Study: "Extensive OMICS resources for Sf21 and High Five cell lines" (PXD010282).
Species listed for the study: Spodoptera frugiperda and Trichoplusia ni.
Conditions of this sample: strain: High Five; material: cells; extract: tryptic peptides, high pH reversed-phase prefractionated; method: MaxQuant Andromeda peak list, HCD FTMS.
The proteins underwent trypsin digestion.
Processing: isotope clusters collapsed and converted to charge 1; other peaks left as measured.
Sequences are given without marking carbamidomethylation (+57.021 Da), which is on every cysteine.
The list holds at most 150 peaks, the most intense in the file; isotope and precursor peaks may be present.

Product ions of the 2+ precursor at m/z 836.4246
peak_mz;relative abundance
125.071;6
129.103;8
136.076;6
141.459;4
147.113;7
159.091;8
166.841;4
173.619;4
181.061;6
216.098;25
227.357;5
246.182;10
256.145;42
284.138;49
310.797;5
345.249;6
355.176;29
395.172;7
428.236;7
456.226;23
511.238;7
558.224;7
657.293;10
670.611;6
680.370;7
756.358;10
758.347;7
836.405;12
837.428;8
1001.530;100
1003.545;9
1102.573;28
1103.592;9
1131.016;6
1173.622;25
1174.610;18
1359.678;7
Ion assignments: y1 +K at 147.113, y2 +V at 246.182, y3 +V at 345.249, y9 at 1001.530, y10 +T at 1102.573, y11 +A at 1173.622, y12 +W at 1359.678, b2 +SQ at 216.098, y1-18 at 129.103, internal PW-28 at 256.145, internal PW at 284.138, internal PWA at 355.176, internal PWAT at 456.226, internal PEEMA at 558.224, internal PEEMAV at 657.293, W immonium at 159.091
Best match: SQPWATPEEMAVVVK (confidence 99%)
Modified residues: none; Error: +0.5 ppm; Explained intensity: 72%; Bonds covered: 8 of 14; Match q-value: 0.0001; From protein: Conserved oligomeric Golgi complex subunit 3 (LOC113496363, A0A7E5VSN1); Taxon: Trichoplusia ni; Neutral mass: 1670.835 Da; Order taken from the database: S1-Q2, P7-V12